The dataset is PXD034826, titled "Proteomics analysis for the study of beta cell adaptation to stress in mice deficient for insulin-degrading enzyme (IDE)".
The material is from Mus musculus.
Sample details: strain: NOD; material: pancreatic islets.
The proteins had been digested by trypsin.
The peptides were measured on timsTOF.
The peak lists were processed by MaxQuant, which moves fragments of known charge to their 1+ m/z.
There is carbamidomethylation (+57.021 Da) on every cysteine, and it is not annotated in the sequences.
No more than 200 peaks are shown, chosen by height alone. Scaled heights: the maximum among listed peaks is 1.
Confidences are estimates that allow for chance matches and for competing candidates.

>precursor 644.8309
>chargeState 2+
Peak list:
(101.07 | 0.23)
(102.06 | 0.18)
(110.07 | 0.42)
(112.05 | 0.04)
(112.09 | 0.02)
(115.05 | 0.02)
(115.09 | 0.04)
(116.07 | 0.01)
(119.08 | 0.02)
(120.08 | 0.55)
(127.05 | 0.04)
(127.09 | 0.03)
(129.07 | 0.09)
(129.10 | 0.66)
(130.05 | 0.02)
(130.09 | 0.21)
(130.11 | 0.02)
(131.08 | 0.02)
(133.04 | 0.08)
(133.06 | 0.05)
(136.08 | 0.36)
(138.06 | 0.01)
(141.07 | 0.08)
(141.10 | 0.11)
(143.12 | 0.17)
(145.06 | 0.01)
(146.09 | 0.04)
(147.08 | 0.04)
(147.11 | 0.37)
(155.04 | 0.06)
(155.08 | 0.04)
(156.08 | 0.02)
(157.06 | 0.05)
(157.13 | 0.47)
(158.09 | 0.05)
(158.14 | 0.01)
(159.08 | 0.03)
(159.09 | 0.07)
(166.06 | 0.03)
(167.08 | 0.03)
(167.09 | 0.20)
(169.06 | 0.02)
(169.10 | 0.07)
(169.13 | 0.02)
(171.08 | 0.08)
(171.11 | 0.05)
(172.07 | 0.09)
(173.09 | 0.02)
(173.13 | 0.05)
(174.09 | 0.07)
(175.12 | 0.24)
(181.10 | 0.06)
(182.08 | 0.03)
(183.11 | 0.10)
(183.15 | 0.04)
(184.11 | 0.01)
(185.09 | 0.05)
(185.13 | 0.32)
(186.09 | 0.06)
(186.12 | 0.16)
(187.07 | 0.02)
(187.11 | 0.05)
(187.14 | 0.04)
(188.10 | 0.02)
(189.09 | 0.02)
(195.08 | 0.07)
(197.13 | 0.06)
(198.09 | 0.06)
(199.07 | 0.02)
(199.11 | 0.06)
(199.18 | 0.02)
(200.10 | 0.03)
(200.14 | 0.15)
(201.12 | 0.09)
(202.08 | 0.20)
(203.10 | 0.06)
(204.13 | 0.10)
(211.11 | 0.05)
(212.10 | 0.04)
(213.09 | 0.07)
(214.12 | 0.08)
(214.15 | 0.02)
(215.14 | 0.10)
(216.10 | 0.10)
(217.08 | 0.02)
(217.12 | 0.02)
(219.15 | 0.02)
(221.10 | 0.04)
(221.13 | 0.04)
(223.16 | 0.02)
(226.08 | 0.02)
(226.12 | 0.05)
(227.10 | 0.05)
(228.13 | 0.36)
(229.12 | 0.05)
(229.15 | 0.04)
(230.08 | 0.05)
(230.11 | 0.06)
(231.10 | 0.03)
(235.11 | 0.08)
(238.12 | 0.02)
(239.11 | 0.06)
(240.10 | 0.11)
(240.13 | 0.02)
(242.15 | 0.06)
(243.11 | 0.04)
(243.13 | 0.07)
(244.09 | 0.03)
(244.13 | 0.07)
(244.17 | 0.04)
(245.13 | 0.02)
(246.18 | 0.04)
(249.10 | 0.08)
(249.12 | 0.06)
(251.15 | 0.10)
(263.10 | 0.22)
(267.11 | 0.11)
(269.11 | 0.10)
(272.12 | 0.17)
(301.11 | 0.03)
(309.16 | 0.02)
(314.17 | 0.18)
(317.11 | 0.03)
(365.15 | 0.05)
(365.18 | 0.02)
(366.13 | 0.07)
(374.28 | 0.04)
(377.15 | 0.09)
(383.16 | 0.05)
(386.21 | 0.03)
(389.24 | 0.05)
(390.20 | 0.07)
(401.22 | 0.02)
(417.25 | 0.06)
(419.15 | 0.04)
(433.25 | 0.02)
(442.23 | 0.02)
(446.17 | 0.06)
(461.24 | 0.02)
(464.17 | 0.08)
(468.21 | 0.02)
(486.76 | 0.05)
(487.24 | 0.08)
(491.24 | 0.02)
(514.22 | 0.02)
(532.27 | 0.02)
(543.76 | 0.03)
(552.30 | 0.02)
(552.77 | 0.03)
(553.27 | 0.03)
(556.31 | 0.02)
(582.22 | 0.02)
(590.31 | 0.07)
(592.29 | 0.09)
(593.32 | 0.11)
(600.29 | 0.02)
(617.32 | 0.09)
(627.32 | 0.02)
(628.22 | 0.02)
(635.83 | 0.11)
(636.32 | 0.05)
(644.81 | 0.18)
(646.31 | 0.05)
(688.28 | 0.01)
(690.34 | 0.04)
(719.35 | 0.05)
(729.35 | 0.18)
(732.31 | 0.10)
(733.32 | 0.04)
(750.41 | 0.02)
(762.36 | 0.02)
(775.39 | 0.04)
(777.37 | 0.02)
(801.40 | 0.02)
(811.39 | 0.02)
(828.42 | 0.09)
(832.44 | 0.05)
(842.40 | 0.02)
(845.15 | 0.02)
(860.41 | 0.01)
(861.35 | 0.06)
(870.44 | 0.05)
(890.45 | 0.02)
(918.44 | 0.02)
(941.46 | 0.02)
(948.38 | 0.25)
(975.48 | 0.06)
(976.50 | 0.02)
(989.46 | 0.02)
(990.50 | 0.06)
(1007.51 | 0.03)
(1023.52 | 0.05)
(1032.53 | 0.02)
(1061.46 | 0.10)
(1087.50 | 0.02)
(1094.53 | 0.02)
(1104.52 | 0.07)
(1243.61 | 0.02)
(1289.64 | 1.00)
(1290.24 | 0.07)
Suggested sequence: ALEFVHTESQK
Reliability: high
Mods: none
Error: +1.0 ppm
Explained intensity: 29%
Cleavages seen: 7 of 10
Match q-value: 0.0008
From protein: Golgb1 protein (Golgb1, B2RWW2)
Order not shown by the fragments: A1-L2, E8-Q10
Peak annotations: Imm-Q = 101.07, Imm-E = 102.06, Imm-H = 110.07, Imm-F = 120.08, y(1)-H2O = 129.10, y(1)-NH3 = 130.09, y(1)-H2O iso1 = 130.11, y(1) = 147.11, a(2) = 157.13, a(2) iso1 = 158.14, b(2) = 185.13, b(3) = 314.17, y(6)²⁺ = 365.18, b(4) = 461.24, y(4) = 491.24, y(9)-H2O²⁺ = 543.76, y(9)²⁺ = 552.77, y(9)²⁺ iso1 = 553.27, y(5) = 592.29, p-H2O²⁺ = 635.83, p-NH3²⁺ = 636.32, y(6) = 729.35, y(7)-NH3 = 811.39, y(7) = 828.42, y(8) = 975.48, y(9)-NH3 = 1087.50, y(9) = 1104.52